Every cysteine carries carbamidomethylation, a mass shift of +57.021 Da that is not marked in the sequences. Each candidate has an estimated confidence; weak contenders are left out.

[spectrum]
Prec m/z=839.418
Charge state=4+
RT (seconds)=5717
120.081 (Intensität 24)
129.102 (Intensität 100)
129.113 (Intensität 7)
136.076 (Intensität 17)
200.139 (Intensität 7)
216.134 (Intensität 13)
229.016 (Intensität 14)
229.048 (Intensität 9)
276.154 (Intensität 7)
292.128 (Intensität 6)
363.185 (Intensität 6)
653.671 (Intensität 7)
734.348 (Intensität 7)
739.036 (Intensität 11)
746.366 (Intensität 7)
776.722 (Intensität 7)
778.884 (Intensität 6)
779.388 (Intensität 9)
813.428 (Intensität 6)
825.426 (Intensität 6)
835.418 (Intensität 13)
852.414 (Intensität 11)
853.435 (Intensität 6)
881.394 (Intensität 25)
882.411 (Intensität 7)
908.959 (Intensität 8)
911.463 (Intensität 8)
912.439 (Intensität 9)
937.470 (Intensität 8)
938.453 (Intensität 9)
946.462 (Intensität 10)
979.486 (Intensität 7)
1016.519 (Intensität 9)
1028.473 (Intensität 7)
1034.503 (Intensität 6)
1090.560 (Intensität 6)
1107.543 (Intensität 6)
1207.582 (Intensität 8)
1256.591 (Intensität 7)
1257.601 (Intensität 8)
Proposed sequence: KYQVFFFGTHETAFLGPKDLFPYEESKE, high, 90%
Elemental formula: C161H224N34O45; Monoisotopic mass: 3353.6285 Da; Matched intensity: 38%; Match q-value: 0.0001; Observed mass: 3353.643 Da; Order not shown by the fragments: K1-F6, F7-T9, H10-A13, P17-K18, P22-E25, K27-E28
Peaks accounted for: 276.15 y2; 363.19 y3; 881.39 y7; 1028.47 y8; 1256.59 y10; 746.37 y19 3+; 813.43 b6; 778.88 b13 2+; 852.41 b14 2+; 908.96 b15 2+; 937.47 b16 2+; 1107.54 b19 2+; 825.43 b21 3+; 734.35 b12-H2O 2+; 120.08 imm F; 136.08 imm Y; 779.39 b13 2+ iso1; 1257.60 y10 iso1

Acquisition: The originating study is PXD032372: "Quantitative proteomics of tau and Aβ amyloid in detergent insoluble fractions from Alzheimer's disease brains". The biological material was derived from Homo sapiens. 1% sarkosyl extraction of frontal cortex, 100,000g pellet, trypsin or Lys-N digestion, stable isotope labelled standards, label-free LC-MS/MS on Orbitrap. Sample details: material: frontal cortex; clinical group: Alzheimer's disease. Enzyme used for proteolysis: Lys-N. Peptides were fragmented with HCD and the spectra were recorded on Orbitrap Eclipse.